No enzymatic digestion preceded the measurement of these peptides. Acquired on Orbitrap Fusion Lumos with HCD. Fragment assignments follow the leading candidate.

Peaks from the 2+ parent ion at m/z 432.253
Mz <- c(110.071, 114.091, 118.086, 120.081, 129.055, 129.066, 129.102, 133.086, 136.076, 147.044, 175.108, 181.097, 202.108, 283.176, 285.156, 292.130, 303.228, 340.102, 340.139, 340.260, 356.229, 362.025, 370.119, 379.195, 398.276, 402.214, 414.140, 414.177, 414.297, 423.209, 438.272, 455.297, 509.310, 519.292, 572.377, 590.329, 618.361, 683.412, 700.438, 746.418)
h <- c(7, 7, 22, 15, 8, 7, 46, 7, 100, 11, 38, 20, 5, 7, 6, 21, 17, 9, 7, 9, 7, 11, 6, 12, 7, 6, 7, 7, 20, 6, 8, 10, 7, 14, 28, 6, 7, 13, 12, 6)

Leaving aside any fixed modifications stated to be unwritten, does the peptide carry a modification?
No, nothing to report.

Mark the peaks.
| m/z | ion |
|---|---|
| 118.086 | y1 +V |
| 175.108 | y2 +G |
| 572.377 | y6 |
| 700.438 | y7 +Q |
| 292.130 | b2 +YQ |
| 519.292 | b4 +KV |
| 618.361 | b5 +V |
| 746.418 | b7 +AG |
| 683.412 | y7-NH3 |
| 402.214 | b3-H2O |
| 129.066 | int. AG |
| 356.229 | int. QKV |
| 398.276 | int. KVVA |
| 455.297 | int. QKVV |
| 136.076 | Y immonium |

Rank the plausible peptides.
YQKVVAGV (secure)

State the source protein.
Hemoglobin subunit delta (HBD, P02042), residues 131 to 138 (other genes whose proteins hold it: 1).

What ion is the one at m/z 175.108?
The identity of the m/z 175.108 peak is y2: the last 2 residues (GV), charge 1+.